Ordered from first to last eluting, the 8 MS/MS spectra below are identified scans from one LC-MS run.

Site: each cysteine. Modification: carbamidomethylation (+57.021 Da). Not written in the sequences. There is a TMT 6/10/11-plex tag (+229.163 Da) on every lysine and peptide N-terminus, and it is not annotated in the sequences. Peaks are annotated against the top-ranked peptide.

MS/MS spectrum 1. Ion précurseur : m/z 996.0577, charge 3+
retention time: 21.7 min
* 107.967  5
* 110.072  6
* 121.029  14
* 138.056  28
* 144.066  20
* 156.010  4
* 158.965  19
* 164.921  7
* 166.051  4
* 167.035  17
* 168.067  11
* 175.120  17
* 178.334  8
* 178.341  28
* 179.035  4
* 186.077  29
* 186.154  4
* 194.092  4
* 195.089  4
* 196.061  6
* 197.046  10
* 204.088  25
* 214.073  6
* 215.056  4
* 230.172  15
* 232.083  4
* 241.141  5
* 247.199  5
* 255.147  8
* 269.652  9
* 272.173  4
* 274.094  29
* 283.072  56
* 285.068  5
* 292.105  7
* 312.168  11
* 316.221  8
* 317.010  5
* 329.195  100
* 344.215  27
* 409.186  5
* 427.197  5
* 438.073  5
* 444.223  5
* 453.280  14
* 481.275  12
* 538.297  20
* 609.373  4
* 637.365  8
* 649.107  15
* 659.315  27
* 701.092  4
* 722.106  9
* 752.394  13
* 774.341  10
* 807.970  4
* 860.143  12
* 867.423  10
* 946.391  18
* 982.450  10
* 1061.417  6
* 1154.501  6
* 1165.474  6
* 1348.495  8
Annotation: 175.120 [y1 +R] | 272.173 [y2 +P] | 329.195 [y3 +G] | 444.223 [y4 +D] | 659.315 [y7 +GGT] | 774.341 [y8 +D] | 946.391 [y10 +GD] | 1061.417 [y11 +D] | 1348.495 [y14 +GDD] | 344.215 [b1 +N] | 481.275 [b2 +H] | 241.141 [b2^2+] | 538.297 [b3 +G] | 269.652 [b3^2+] | 637.365 [b4 +V] | 752.394 [b5 +D] | 867.423 [b6 +D] | 982.450 [b7 +D] | 1154.501 [b9 +GD] | 255.147 [y2-NH3] | 312.168 [y3-NH3] | 427.197 [y4-NH3] | 316.221 [a1] | 453.280 [a2] | 609.373 [a4] | 138.056 [HexNAc fragment] | 144.066 [HexNAc fragment] | 168.067 [HexNAc-2H2O] | 186.077 [HexNAc-H2O] | 204.088 [HexNAc] | 274.094 [NeuAc-H2O] | 292.105 [NeuAc] | 1165.474 [Y0^2+] | 195.089 [int(HG)] | 409.186 [int(HGVD)] | 110.072 [H immonium] | 230.172 [cleaved tag]
Proposed sequence: NHGVDDDGDDDGDDGGT[+656.2276]DGPR
Probability correct: 90%
Competing matches: -
Backbone bonds with an ion: 16 of 20; Protein match: SPARC-like protein 1 (SPARCL1, Q14515); Stretches of unproven order: G8-D9, G12-D13, G15-T17

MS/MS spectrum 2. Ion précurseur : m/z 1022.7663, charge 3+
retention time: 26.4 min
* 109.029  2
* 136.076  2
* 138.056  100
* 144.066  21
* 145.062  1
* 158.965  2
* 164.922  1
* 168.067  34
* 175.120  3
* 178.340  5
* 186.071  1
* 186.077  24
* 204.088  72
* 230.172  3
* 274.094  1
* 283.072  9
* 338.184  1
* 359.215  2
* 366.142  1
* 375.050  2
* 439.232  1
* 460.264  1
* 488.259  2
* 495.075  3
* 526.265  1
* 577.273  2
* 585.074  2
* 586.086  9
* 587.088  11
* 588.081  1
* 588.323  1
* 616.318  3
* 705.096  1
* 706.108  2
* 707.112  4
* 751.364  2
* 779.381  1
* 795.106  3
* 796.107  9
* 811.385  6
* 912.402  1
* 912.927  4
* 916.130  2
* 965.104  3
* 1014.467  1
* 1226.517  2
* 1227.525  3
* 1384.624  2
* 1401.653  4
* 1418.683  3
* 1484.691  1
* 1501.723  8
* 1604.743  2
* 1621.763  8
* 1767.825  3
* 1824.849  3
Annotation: 175.120 [y1 +R] | 338.184 [y2 +Y] | 439.232 [y3 +T] | 526.265 [y4 +S] | 359.215 [b1 +E] | 488.259 [b2 +E] | 616.318 [b3 +Q] | 779.381 [b4 +Y] | 460.264 [a2] | 588.323 [a3] | 138.056 [HexNAc fragment] | 144.066 [HexNAc fragment] | 168.067 [HexNAc-2H2O] | 186.077 [HexNAc-H2O] | 204.088 [HexNAc] | 366.142 [HexHexNAc] | 811.385 [Y1^2+] | 912.927 [Y2^2+] | 1418.683 [Y0] | 1621.763 [Y1] | 1767.825 [Y1+Fuc] | 1824.849 [Y2] | 136.076 [Y immonium] | 230.172 [cleaved tag]
Proposed sequence: EEQYN[+1647.6132]STYR
Probability correct: 90%
Competing matches: -
Backbone bonds with an ion: 8 of 8; Stretches of unproven order: none

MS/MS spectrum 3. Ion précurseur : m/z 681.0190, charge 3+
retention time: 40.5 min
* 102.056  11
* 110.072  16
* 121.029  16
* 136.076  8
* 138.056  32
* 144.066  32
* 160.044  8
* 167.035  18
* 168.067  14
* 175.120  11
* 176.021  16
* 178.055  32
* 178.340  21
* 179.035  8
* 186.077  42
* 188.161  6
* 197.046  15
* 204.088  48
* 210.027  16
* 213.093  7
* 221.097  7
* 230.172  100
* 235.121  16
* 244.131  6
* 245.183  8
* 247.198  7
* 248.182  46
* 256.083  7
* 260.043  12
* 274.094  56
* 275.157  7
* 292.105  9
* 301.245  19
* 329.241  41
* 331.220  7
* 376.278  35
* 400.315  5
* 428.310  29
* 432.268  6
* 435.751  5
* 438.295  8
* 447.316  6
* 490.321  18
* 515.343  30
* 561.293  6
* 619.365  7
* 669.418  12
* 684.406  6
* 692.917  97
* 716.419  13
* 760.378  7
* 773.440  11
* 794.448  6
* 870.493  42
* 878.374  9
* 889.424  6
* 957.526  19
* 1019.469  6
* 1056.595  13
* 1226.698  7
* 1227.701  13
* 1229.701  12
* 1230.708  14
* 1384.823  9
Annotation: 376.278 [y1 +K] | 490.321 [y2 +N] | 619.365 [y3 +E] | 716.419 [y4 +P] | 773.440 [y5 +G] | 870.493 [y6 +P] | 435.751 [y6^2+] | 957.526 [y7 +S] | 1056.595 [y8 +V] | 329.241 [b1 +V] | 428.310 [b2 +V] | 515.343 [b3 +S] | 669.418 [b5 +PG] | 301.245 [a1] | 400.315 [a2] | 138.056 [HexNAc fragment] | 144.066 [HexNAc fragment] | 168.067 [HexNAc-2H2O] | 186.077 [HexNAc-H2O] | 204.088 [HexNAc] | 274.094 [NeuAc-H2O] | 292.105 [NeuAc] | 692.917 [Y0^2+] | 1384.823 [Y0] | 102.056 [E immonium] | 230.172 [cleaved tag]
Proposed sequence: VVS[+656.2276]PGPENK
Probability correct: 90%
Competing matches: -
Backbone bonds with an ion: 8 of 8; Stretches of unproven order: none

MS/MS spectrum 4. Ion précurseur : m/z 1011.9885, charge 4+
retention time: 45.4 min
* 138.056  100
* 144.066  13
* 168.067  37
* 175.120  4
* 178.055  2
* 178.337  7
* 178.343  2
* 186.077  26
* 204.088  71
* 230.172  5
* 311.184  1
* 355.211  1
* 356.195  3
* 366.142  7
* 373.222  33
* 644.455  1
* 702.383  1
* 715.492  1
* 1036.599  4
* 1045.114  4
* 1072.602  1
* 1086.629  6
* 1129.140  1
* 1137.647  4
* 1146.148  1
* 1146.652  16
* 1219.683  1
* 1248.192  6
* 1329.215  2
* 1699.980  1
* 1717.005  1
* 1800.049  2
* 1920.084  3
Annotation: 175.120 [y1 +R] | 373.222 [y3 +PT] | 702.383 [y6 +ITD] | 1072.602 [y10] | 644.455 [b2 +GK] | 715.492 [b3 +A] | 1717.005 [b13] | 355.211 [y3-H2O] | 356.195 [y3-NH3] | 1699.980 [b13-NH3] | 138.056 [HexNAc fragment] | 144.066 [HexNAc fragment] | 168.067 [HexNAc-2H2O] | 186.077 [HexNAc-H2O] | 204.088 [HexNAc] | 366.142 [HexHexNAc] | 1045.114 [Y0^2+] | 1146.652 [Y1^2+] | 1219.683 [Y1+Fuc^2+] | 1248.192 [Y2^2+] | 1329.215 [Y3^2+] | 230.172 [cleaved tag]
Proposed sequence: GKANSTGTLVITDPTR with an N-glycan of about 1956 Da, composition not settled
Probability correct: 90%
Competing matches: -

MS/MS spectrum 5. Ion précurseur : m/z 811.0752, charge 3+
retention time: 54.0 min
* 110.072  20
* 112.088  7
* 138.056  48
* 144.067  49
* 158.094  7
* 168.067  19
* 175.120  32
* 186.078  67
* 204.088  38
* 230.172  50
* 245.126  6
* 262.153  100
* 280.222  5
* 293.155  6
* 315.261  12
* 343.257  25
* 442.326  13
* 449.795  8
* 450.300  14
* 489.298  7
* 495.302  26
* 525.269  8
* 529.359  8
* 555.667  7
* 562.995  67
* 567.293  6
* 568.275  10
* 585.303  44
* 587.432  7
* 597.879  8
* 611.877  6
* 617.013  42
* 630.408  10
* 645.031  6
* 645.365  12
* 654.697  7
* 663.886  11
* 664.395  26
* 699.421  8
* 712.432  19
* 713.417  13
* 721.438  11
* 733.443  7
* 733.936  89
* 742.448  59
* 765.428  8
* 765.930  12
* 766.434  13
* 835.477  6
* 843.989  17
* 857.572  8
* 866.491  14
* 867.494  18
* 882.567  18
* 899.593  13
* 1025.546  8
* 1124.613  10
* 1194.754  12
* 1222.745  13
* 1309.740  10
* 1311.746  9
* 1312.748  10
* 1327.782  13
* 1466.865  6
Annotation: 175.120 [y1 +R] | 262.153 [y2 +S] | 585.303 [y5 +PPE] | 293.155 [y5^2+] | 343.257 [b1 +L] | 442.326 [b2 +V] | 529.359 [b3 +S] | 630.408 [b4 +T] | 899.593 [b6 +LR] | 450.300 [b6^2+] | 1222.745 [b9 +PPE] | 611.877 [b9^2+] | 158.094 [y1-NH3] | 245.126 [y2-NH3] | 567.293 [y5-H2O] | 568.275 [y5-NH3] | 1025.546 [y9-NH3] | 1124.613 [y10-NH3] | 882.567 [b6-NH3] | 315.261 [a1] | 1194.754 [a9] | 138.056 [HexNAc fragment] | 144.067 [HexNAc fragment] | 168.067 [HexNAc-2H2O] | 186.078 [HexNAc-H2O] | 204.088 [HexNAc] | 495.302 [Y0^3+] | 562.995 [Y1^3+] | 742.448 [Y0^2+] | 843.989 [Y1^2+] | 112.088 [R-NH3 immonium] | 230.172 [cleaved tag]
Proposed sequence: LVSTLRPPESR, carrying O-linked sugar of composition HexNAc1Hex1NeuAc2 (+947.323 Da) at an undetermined site
Probability correct: 90%
Competing matches: -

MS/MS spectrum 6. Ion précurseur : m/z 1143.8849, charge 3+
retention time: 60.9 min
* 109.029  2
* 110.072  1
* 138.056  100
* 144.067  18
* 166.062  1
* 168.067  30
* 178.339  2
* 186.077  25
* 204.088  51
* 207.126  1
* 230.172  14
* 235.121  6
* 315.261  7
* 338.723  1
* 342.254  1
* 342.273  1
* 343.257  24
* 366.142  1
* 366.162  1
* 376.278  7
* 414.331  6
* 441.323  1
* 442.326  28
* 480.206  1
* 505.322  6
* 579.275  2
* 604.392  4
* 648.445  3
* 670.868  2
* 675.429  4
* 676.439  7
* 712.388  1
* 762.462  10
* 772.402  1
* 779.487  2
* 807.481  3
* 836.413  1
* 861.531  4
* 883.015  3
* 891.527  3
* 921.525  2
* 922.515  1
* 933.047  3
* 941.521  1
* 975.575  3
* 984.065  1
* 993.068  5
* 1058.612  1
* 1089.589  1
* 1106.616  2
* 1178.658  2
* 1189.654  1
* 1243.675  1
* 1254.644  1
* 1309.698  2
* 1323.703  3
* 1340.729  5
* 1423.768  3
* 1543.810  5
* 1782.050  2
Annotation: 376.278 [y1 +K] | 505.322 [y2 +E] | 604.392 [y3 +V] | 675.429 [y4 +A] | 762.462 [y5 +S] | 861.531 [y6 +V] | 975.575 [y7 +N] | 1106.616 [y8 +M] | 1243.675 [y9 +H] | 1340.729 [y10 +P] | 670.868 [y10^2+] | 343.257 [b1 +L] | 442.326 [b2 +V] | 676.439 [b4 +PH] | 338.723 [b4^2+] | 807.481 [b5 +M] | 921.525 [b6 +N] | 1178.658 [b9 +VSA] | 1323.703 [y10-NH3] | 315.261 [a1] | 414.331 [a2] | 648.445 [a4] | 779.487 [a5] | 138.056 [HexNAc fragment] | 144.067 [HexNAc fragment] | 168.067 [HexNAc-2H2O] | 186.077 [HexNAc-H2O] | 204.088 [HexNAc] | 366.142 [HexHexNAc] | 891.527 [Y0^2+] | 993.068 [Y1^2+] | 1782.050 [Y0] | 207.126 [int(PH-CO)] | 235.121 [int(PH)] | 366.162 [int(PHM)] | 480.206 [int(PHMN)] | 579.275 [int(PHMNV)] | 110.072 [H immonium] | 230.172 [cleaved tag]
Proposed sequence: LVPHMNVSAVEK carrying about 1648 Da of N-glycan of unsettled composition
Probability correct: 90%
Competing matches: -

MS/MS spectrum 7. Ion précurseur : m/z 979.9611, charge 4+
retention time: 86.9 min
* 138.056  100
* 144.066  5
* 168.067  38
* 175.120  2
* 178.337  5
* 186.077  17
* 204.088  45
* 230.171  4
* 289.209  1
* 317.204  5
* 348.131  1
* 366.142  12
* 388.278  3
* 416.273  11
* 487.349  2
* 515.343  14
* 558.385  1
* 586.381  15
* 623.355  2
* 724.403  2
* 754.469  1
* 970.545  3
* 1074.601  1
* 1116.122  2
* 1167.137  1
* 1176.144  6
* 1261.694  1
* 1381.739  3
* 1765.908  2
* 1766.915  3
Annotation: 175.120 [y1 +R] | 623.355 [y5] | 724.403 [y6 +T] | 317.204 [b1 +S] | 416.273 [b2 +V] | 515.343 [b3 +V] | 586.381 [b4 +A] | 754.469 [b6 +PA] | 970.545 [b8 +TD] | 289.209 [a1] | 388.278 [a2] | 487.349 [a3] | 558.385 [a4] | 138.056 [HexNAc fragment] | 144.066 [HexNAc fragment] | 168.067 [HexNAc-2H2O] | 186.077 [HexNAc-H2O] | 204.088 [HexNAc] | 366.142 [HexHexNAc] | 1074.601 [Y0^2+] | 1176.144 [Y1^2+] | 230.171 [cleaved tag]
Proposed sequence: SVVAPATDGGLNLTSTFLR plus an N-glycan near 1769 Da; its composition is open
Probability correct: 90%
Competing matches: -

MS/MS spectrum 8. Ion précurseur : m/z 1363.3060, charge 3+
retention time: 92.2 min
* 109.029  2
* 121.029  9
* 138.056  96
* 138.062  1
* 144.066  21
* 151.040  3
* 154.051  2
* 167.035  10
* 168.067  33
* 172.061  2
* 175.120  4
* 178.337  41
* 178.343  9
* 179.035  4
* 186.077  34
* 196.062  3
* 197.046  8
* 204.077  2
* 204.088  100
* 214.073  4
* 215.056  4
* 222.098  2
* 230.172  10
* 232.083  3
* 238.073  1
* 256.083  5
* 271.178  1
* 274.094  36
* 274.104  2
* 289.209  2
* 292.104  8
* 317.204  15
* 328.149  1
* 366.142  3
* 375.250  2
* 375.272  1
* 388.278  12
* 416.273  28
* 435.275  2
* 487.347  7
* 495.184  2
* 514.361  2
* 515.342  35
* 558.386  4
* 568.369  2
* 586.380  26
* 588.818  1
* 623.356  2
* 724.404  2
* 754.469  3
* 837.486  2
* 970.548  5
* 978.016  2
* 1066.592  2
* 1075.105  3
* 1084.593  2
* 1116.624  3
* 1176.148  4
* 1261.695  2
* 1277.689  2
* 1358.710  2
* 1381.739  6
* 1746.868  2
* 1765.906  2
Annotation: 175.120 [y1 +R] | 435.275 [y3 +FL] | 623.356 [y5 +ST] | 724.404 [y6 +T] | 837.486 [y7 +L] | 317.204 [b1 +S] | 416.273 [b2 +V] | 515.342 [b3 +V] | 586.380 [b4 +A] | 754.469 [b6 +PA] | 970.548 [b8 +TD] | 1084.593 [b10 +GG] | 271.178 [y2-NH3] | 568.369 [b4-H2O] | 289.209 [a1] | 388.278 [a2] | 487.347 [a3] | 558.386 [a4] | 138.056 [HexNAc fragment] | 144.066 [HexNAc fragment] | 168.067 [HexNAc-2H2O] | 186.077 [HexNAc-H2O] | 204.088 [HexNAc] | 366.142 [HexHexNAc] | 1176.148 [Y1^2+] | 1277.689 [Y2^2+] | 1358.710 [Y3^2+] | 274.104 [int(TDG)] | 230.172 [cleaved tag]
Proposed sequence: SVVAPATDGGLNLTSTFLR with an N-glycan of about 1940 Da, composition not settled
Probability correct: 90%
Competing matches: -

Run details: The study covers Homo sapiens and Rattus norvegicus. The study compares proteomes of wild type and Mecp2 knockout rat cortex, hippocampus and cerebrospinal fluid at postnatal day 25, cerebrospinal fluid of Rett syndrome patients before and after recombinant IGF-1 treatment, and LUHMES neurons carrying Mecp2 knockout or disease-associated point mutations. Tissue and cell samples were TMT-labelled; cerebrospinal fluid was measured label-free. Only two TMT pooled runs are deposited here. Digestion was done with trypsin. Instrument = Orbitrap Fusion Lumos; fragmentation = HCD.